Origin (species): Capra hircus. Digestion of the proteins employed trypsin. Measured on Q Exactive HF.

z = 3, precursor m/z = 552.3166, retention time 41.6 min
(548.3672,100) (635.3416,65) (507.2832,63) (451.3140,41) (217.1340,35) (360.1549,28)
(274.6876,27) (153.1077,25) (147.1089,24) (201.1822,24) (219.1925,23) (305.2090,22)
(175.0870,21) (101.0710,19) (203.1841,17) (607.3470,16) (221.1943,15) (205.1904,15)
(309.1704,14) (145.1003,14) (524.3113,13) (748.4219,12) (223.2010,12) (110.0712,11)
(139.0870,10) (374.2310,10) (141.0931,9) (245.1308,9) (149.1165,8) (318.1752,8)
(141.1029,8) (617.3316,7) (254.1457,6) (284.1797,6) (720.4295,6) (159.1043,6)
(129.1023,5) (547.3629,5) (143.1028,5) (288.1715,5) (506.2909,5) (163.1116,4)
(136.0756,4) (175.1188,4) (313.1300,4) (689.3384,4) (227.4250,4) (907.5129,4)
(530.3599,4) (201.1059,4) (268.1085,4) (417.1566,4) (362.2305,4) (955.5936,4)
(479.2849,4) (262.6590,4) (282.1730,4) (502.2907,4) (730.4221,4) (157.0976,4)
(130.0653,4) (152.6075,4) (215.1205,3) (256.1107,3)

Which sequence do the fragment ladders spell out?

The precursor appears at m/z 552.3166 with charge 3+; its neutral mass is 1653.928 Da.

y ladder, read from the C-terminal end, beginning with water plus a proton (19.018):
y1 451.3140: +432.2962 = K(+304.21)
y2 548.3672: +97.0532 = P
y 907.5129: +359.1457 = a gap (residues unknown)
Subtracting the last y ion from MH+: 747.42 = a gap (residues unknown)

The b series goes from the N-terminus, and its starting value is a proton (1.007):
b 507.2832: +506.2759 = a mass that would fit A + M, or D + S, after taking off the terminal +304.21
b 635.3416: +128.0584 = Q
b 748.4219: +113.0803 = L/I

The steps fix [gap 506.2759]QL[gap 359.1457]PK(+304.21), where a mass stands for residues that they leave open. Mass does not tell L from I, so L stands for either.

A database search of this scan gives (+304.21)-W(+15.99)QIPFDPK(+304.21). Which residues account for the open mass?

The gap of 506.2759 is (+304.21)-W(+15.99), calculated 506.280.
The gap of 359.1457 is PFD, calculated 359.148.
The peptide's calculated mass is 1653.934 Da.

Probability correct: 0.90
Labelled peaks: 451.31: y1, 548.37: y2, 274.69: y2(2+), 907.51: y5, 507.28: b1, 635.34: b2, 748.42: b3, 530.36: y2-H2O, 502.29: y6-NH3(2+), 617.33: b2-H2O, 479.28: a1, 607.35: a2, 720.43: a3, 360.15: internal PFD, 101.07: imm. Q, 305.21: intact tag